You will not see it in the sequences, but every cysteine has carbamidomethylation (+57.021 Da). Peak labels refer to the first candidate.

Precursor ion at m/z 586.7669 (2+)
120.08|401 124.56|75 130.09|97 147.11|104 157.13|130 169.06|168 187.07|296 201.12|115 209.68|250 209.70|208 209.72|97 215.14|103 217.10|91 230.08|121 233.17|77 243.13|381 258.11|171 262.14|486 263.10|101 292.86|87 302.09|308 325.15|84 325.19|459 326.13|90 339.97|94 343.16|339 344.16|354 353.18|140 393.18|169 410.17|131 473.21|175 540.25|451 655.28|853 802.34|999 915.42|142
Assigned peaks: 147.11 y1 | 262.14 y2 | 393.18 y3 | 540.25 y4 | 655.28 y5 | 802.34 y6 | 915.42 y7 | 187.07 b2 | 258.11 b3 | 130.09 y1-NH3 | 169.06 b2-H2O | 353.18 b4-H2O | 263.10 int(FD) | 410.17 int(FDF) | 120.08 Imm-F
Candidates, best first:
1. EGALFDFMDK (confidence 99%)
Modifications: none
Formula: C53H77N11O17S
Theoretical neutral mass: 1171.5220 Da
Mass error: -2.3 ppm
Bond coverage: 8 of 9
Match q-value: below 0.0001
Species: Liquorilactobacillus hordei
Residues the ladder does not order: E1-G2

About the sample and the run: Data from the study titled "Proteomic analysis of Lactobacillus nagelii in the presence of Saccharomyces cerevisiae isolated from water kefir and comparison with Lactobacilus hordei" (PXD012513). Sample conditions: organism: Liquorilactobacillus hordei; strain: TMW 1.1822; material: whole culture cells; treatment: none (single culture); time: 10 hour; medium: water kefir medium. The sample was digested using trypsin. Note that the data were acquired on Q Exactive HF with HCD fragmentation.